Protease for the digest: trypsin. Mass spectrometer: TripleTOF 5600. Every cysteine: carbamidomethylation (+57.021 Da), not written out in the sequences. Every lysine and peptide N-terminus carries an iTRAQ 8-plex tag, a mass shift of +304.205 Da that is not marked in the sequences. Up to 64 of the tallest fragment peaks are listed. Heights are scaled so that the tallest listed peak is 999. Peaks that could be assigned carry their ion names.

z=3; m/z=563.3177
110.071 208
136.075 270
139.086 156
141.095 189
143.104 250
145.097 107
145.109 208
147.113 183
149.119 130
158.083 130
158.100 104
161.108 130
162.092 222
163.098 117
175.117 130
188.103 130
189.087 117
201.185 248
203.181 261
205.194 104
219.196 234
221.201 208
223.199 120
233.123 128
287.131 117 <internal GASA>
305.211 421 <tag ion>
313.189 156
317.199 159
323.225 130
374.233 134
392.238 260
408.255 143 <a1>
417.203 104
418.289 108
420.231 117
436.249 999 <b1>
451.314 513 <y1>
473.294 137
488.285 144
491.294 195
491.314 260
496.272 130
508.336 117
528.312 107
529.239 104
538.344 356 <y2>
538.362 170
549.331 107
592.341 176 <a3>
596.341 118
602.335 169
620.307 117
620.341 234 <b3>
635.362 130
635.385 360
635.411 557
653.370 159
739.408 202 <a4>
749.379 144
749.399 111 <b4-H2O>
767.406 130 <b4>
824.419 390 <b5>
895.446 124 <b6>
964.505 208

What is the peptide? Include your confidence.
MPSFGASAPSK, 0.99

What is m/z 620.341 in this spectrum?
m/z 620.341: b3, the first 3 residues (MPS), charge 1+.

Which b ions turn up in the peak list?
b1, b3, b4, b5 and b6.

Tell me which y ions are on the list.
y1 and y2.

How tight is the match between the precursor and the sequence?
theoretical_mz=563.3148; error=+5.2 ppm.